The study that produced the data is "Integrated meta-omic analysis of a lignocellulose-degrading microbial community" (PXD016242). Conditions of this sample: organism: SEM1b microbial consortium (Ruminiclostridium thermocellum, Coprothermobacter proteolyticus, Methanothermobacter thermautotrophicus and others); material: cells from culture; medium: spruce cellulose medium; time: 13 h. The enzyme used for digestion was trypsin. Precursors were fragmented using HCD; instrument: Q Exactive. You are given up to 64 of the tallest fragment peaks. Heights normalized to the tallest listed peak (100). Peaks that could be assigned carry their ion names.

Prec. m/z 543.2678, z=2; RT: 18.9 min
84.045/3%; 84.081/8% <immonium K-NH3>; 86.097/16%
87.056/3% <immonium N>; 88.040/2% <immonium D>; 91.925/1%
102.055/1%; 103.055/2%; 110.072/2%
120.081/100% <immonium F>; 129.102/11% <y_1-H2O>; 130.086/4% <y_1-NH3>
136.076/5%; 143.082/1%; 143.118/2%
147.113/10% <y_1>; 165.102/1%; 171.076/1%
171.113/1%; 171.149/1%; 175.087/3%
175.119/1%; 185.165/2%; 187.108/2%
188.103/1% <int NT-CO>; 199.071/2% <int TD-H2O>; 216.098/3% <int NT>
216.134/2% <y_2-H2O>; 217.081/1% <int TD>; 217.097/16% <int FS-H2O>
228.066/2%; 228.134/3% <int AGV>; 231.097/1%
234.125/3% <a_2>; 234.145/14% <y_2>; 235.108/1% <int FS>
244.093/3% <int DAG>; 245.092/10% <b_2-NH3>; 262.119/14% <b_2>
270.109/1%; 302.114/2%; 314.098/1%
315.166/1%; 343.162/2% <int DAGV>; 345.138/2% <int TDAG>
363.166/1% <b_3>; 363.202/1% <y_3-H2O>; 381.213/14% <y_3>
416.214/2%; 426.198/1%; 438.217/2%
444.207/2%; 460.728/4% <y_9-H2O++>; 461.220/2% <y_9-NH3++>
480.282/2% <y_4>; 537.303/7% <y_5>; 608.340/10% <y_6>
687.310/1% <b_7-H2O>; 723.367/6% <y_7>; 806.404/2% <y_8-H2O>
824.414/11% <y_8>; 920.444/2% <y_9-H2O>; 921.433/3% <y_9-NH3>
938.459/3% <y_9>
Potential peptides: {"FNTDAGVFSK": "very high, 99%"}
Molecular formula: C49H72N12O16
Error: +2.0 ppm
Bonds covered: 9 of 9
Protein match: Methyltransferase small (Cthe_2935, A3DJK4)
Protein positions: 29-38
Protein's organism: Acetivibrio thermocellus
Residues the ladder does not order: none